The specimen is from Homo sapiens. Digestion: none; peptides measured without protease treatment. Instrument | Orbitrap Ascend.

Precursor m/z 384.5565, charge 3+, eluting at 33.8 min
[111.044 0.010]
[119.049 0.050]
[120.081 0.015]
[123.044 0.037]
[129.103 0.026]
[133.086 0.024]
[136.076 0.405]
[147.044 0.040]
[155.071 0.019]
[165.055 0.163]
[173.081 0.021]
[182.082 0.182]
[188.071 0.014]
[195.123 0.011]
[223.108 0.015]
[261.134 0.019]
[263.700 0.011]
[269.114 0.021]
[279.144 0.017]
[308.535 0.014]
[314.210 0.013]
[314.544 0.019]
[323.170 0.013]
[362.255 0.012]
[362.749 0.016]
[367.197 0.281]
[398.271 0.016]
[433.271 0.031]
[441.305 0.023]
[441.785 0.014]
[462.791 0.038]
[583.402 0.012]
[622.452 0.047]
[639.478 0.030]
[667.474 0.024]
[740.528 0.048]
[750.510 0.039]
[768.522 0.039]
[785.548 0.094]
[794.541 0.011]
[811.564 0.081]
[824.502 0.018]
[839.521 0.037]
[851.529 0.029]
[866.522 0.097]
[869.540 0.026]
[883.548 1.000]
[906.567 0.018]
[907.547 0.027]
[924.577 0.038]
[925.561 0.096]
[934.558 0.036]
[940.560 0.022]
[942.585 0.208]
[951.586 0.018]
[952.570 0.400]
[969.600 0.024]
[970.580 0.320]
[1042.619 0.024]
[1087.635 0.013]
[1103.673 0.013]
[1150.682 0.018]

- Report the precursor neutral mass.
  By the relation M = (m/z − 1.00728) × 3, M is 1150.648 Da.

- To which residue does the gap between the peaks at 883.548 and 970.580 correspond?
  The gap is 87.032, which matches serine (S), residue mass 87.032.

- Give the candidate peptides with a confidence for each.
  RKRLITDSY
Est. probability: 99%

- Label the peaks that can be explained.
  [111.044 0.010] ?
[119.049 0.050] ?
[120.081 0.015] ?
[123.044 0.037] ?
[129.103 0.026] ?
[133.086 0.024] ?
[136.076 0.405] Y immonium
[147.044 0.040] ?
[155.071 0.019] ?
[165.055 0.163] ?
[173.081 0.021] ?
[182.082 0.182] y1
[188.071 0.014] ?
[195.123 0.011] ?
[223.108 0.015] ?
[261.134 0.019] ?
[263.700 0.011] ?
[269.114 0.021] y2
[279.144 0.017] ?
[308.535 0.014] ?
[314.210 0.013] ?
[314.544 0.019] ?
[323.170 0.013] ?
[362.255 0.012] ?
[362.749 0.016] ?
[367.197 0.281] ?
[398.271 0.016] ?
[433.271 0.031] b7-H2O++
[441.305 0.023] b3
[441.785 0.014] ?
[462.791 0.038] ?
[583.402 0.012] ?
[622.452 0.047] ?
[639.478 0.030] a5
[667.474 0.024] b5
[740.528 0.048] a6
[750.510 0.039] b6-H2O
[768.522 0.039] b6
[785.548 0.094] ?
[794.541 0.011] ?
[811.564 0.081] ?
[824.502 0.018] ?
[839.521 0.037] ?
[851.529 0.029] ?
[866.522 0.097] b7-NH3
[869.540 0.026] ?
[883.548 1.000] b7
[906.567 0.018] ?
[907.547 0.027] ?
[924.577 0.038] ?
[925.561 0.096] ?
[934.558 0.036] ?
[940.560 0.022] ?
[942.585 0.208] a8
[951.586 0.018] ?
[952.570 0.400] b8-H2O
[969.600 0.024] ?
[970.580 0.320] b8
[1042.619 0.024] ?
[1087.635 0.013] ?
[1103.673 0.013] ?
[1150.682 0.018] ?

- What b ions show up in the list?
  b3, b5, b6, b7 and b8.

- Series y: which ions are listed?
  y1 and y2.